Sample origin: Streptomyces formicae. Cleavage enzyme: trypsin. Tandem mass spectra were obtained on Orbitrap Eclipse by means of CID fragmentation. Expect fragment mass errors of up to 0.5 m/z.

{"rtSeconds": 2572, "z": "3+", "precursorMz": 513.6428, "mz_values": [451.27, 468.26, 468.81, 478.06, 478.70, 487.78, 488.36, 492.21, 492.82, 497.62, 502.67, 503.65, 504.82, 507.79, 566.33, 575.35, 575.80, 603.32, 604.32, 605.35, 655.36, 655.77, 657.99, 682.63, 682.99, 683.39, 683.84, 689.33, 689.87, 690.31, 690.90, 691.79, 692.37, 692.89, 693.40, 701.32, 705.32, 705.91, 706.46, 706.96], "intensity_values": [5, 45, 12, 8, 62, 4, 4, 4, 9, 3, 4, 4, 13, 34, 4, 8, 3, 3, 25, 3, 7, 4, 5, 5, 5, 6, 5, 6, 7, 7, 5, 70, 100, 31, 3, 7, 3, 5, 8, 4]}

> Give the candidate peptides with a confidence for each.
(+304.21)-SPDK(+304.21)LSQR - 0.95

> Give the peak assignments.
468.26,y5++
507.79,precursor-H2O+++
604.32,b3
575.35,b5++
605.35,b3 isotope